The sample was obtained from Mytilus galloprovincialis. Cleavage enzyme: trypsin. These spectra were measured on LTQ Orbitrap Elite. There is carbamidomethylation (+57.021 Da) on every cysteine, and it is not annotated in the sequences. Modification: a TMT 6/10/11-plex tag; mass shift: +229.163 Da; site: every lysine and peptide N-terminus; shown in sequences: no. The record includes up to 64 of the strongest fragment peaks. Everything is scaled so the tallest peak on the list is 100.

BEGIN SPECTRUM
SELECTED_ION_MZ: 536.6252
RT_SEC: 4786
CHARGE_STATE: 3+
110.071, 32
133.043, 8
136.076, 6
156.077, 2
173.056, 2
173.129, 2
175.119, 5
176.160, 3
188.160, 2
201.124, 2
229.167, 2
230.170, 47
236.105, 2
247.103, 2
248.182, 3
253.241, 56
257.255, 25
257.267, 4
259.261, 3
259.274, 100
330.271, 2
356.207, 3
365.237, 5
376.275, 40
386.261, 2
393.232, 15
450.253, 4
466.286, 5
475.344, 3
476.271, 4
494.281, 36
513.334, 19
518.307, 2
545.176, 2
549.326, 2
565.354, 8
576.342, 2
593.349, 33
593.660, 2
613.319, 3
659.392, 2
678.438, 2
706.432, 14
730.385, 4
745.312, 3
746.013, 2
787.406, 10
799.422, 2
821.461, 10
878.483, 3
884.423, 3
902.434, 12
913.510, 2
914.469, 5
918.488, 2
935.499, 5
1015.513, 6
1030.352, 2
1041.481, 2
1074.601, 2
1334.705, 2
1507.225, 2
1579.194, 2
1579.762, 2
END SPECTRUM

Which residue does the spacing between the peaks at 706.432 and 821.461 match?
A difference of 115.029 is observed; it matches asparagine (N) with deamidation, residue mass 115.027.

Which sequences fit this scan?
YTVLN(+0.98)GGCHK
Estimated confidence: 99%
Close rivals: none close

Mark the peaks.
110.071 is Imm-H, 133.043 is Imm-C(cam), 136.076 is Imm-Y, 173.056 is int N(+0.98)G, 173.129 is int TV-CO, 201.124 is int TV, 230.170 is whole tag, 365.237 is a1, 376.275 is y1, 393.232 is b1, 466.286 is a2, 476.271 is b2-H2O, 494.281 is b2, 513.334 is y2, 565.354 is a3, 593.349 is b3, 678.438 is a4, 706.432 is b4, 730.385 is y4, 787.406 is y5, 821.461 is b5, 878.483 is b6, 902.434 is y6, 935.499 is b7, 1015.513 is y7

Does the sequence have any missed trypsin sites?
None.

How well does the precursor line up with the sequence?
Theory gives m/z 536.6254; the error is then -0.3 ppm.